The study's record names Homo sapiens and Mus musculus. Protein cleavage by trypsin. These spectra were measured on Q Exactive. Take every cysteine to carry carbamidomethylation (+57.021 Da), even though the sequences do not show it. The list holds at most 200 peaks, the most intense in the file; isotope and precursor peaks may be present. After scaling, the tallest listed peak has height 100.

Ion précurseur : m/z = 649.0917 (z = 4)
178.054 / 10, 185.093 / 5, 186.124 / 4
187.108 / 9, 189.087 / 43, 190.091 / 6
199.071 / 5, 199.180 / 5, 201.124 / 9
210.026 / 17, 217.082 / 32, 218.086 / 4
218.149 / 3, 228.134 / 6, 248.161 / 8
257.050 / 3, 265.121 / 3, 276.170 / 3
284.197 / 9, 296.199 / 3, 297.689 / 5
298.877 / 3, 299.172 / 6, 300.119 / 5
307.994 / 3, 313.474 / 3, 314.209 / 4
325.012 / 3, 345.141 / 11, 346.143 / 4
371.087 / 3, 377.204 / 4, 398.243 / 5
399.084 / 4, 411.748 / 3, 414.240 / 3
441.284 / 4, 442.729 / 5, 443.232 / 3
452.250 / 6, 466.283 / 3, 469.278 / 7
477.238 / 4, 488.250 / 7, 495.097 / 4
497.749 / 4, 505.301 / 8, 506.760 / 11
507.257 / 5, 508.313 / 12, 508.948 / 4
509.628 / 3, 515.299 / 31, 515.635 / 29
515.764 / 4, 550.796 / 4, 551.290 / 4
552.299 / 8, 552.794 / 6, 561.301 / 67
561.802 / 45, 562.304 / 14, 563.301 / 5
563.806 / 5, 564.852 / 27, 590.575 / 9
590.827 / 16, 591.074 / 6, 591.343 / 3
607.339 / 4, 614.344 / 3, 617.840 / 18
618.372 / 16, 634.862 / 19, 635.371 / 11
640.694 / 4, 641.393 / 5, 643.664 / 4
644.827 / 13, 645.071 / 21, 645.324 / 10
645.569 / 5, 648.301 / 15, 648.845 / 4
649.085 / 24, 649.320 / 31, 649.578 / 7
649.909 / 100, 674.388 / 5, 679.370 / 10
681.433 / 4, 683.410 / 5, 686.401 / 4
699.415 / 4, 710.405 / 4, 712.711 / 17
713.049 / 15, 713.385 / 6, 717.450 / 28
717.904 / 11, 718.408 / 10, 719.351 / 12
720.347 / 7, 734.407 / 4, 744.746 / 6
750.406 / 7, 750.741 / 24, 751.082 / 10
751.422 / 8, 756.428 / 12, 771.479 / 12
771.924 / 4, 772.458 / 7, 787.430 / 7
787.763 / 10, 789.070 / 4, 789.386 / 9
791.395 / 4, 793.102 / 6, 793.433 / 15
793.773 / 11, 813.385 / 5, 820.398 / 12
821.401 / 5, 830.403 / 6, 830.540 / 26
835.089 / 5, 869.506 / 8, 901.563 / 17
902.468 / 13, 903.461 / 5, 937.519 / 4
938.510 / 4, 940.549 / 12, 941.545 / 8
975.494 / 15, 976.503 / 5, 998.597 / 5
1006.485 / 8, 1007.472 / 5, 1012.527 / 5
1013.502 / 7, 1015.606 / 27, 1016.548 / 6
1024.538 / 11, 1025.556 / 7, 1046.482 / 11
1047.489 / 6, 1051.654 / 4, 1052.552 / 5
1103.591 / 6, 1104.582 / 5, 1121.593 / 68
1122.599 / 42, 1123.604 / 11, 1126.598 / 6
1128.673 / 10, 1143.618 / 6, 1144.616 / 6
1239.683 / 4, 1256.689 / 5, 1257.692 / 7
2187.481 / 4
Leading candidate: SEQLTDRSEISLLPSDIDRYKK
Chance of being right: 99%
Modified residues: none
Calculated mass: 2592.3395 Da
Mass error: -0.7 ppm
Order not fixed by the main ion series: S1-E2, T5-D6, S8-E9, I17-D18, R19-K22
Assignments: a2 189.087 | a2 iso1 190.091 | b2-H2O 199.071 | b2 217.082 | b2 iso1 218.086 | int ISL-H2O 296.199 | y4^2 297.689 | int PSD 300.119 | int ISL 314.209 | b3 345.141 | b3 iso1 346.143 | y6^2 411.748 | y9-H2O^2 552.299 | y9-NH3^2 552.794 | y9^2 561.301 | y9^2 iso1 561.802 | y9^2 iso2 562.304 | y10^2 617.840 | y16^3 640.694 | parent-NH3^4 644.827 | y11^2 674.388 | y18^3 712.711 | y18^3 iso1 713.049 | y18^3 iso2 713.385 | y12^2 717.904 | y12^2 iso1 718.408 | y19^3 750.406 | y20^3 793.102 | y20^3 iso1 793.433 | y20^3 iso2 793.773 | b7-NH3 813.385 | b15-NH3^2 820.398 | b7 830.403 | y7 937.519 | y8 1024.538 | b9 1046.482 | b9 iso1 1047.489 | y9-H2O 1103.591 | y9 1121.593 | y9 iso1 1122.599 | y9 iso2 1123.604
Likely co-fragmented peptide: GLLNAIVIKETK [z=2] - y2 248.161 | b3 284.197 | y3 377.204 | b4 398.243 | b5 469.278 | y4 505.301 | b7 681.433 | y6 717.450 | y7 830.540 | b10 1051.654